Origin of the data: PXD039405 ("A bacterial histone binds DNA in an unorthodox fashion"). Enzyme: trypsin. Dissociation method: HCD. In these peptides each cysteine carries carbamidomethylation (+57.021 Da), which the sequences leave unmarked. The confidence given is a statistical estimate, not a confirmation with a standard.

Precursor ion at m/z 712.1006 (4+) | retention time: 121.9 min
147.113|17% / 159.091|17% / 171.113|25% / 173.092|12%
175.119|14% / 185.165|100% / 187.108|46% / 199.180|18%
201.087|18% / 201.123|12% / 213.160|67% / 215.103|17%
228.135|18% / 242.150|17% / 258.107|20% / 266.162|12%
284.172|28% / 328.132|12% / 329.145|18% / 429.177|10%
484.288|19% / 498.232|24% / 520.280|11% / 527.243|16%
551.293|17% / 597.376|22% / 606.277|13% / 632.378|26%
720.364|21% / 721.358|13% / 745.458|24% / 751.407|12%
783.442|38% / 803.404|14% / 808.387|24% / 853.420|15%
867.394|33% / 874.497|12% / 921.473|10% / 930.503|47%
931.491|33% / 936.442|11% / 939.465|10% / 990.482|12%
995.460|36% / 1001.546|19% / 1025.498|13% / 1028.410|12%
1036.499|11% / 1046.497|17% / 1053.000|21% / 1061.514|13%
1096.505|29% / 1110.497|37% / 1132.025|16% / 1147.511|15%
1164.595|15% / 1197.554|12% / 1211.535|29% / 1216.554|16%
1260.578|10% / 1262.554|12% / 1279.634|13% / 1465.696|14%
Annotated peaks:
147.11 → y1 +K
284.17 → y2 +H
484.29 → y4 +SL
597.38 → y5 +L
783.44 → y7 +AD
930.50 → y8 +F
1001.55 → y9 +A
1164.60 → y10 +Y
1279.63 → y11 +D
1465.70 → y12 +W
1053.00 → y18++
1096.51 → y19++ +S
1132.03 → y20++ +A
1260.58 → y23++ +GAE
213.16 → b2 +VL
266.16 → y2-H2O
1216.55 → b23-NH3++
185.17 → a2
242.15 → int LGA
258.11 → int GAE
329.15 → int GAEA
159.09 → immonium W
Top candidate: VLLGAEASSAESHQWDYAFADLSLHK (prob. 99%)
Formula: C128H189N33O41; Monoisotopic mass: 2844.3719 Da; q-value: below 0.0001; Observed mass: 2844.373 Da